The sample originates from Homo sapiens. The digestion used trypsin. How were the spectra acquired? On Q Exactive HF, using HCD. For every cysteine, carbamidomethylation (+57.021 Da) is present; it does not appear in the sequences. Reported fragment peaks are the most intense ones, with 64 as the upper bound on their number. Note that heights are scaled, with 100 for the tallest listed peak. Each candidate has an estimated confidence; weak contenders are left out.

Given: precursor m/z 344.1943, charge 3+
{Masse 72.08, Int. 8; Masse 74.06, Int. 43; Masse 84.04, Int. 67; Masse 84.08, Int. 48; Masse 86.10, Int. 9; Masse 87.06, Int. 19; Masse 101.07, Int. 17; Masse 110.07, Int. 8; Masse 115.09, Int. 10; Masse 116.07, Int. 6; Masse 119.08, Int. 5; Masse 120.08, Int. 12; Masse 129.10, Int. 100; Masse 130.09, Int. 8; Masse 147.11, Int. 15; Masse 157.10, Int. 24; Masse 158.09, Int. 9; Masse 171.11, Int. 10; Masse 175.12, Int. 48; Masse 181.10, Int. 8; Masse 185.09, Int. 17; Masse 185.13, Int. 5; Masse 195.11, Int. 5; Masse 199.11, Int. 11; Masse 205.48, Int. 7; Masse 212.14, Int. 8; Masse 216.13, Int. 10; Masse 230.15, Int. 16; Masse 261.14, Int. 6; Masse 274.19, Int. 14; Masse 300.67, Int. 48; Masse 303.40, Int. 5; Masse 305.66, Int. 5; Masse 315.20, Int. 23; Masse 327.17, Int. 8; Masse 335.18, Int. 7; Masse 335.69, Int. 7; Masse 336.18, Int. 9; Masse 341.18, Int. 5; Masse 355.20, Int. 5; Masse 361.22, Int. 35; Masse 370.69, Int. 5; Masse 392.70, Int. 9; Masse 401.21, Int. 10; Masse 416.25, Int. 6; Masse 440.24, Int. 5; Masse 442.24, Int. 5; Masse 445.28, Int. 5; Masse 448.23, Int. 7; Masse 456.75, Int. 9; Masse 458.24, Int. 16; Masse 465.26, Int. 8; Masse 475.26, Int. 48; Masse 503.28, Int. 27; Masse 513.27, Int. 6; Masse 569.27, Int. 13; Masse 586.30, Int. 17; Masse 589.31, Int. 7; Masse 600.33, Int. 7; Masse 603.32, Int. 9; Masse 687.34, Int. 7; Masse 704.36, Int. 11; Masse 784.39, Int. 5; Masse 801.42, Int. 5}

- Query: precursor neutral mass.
  Neutral mass: 1029.561 Da; formula: (m/z − 1.00728) × 3.

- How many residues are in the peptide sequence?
  Its length is 9 residues.

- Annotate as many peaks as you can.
  175.12 y1 +R
274.19 y2 +V
361.22 y3 +S
475.26 y4 +N
603.32 y5 +Q
704.36 y6 +T
801.42 y7 +P
401.21 y7++
465.26 y8++ +K
230.15 b2 +TK
158.09 y1-NH3
458.24 y4-NH3
586.30 y5-NH3
687.34 y6-NH3
784.39 y7-NH3
392.70 y7-NH3++
456.75 y8-NH3++
212.14 b2-H2O
327.17 b6-NH3++
370.69 b7-NH3++
74.06 a1
72.08 imm. V
84.04 imm. Q-NH3
84.08 imm. K-NH3
87.06 imm. N
101.07 imm. Q

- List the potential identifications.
  TKPTQNSVR - 0.99

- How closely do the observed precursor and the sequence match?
  Referenced to the computed m/z of 344.1928, the error is +4.2 ppm.

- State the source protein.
  CTP synthase 1 (CTPS1, P17812), residues 194 to 202; the same sequence is also encoded elsewhere (other genes: 1).